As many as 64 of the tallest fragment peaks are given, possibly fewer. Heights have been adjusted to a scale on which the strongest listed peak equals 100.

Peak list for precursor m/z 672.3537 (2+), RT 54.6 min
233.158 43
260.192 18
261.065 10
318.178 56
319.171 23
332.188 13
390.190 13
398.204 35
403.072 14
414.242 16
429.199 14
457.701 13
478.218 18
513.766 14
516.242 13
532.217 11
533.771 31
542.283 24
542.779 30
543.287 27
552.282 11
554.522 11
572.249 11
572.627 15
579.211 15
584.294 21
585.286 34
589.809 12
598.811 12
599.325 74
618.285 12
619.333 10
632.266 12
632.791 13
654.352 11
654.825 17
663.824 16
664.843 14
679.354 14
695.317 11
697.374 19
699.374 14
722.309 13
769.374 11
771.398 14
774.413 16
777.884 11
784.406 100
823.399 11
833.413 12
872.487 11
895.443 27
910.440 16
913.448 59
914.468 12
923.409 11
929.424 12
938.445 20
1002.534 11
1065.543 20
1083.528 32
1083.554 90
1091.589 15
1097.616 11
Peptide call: FLGIESLWNHK
Estimated probability: 99%
PTMs: none
Elemental formula: C64H94N16O16
Monoisotopic mass: 1342.7034 Da
Matched intensity: 36%
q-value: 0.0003
Stretches of unproven order: F1-L2, W8-K11
Assigned peaks: 784.41 = y6, 1083.55 = y9, 913.45 = y7, 318.18 = b3, 533.77 = y9-NH3^2+, 895.44 = y7-H2O, 542.28 = y9^2+, 584.29 = y4, 1065.54 = y9-H2O, 697.37 = y5, 513.77 = y8^2+, 516.24 = internal-ESLW, 589.81 = y10-H2O^2+

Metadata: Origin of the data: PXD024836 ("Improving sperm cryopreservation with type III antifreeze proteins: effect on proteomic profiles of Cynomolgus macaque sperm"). Sample conditions: organism: Macaca fascicularis; material: sperm. Digested with trypsin. Spectrometer: timsTOF Pro.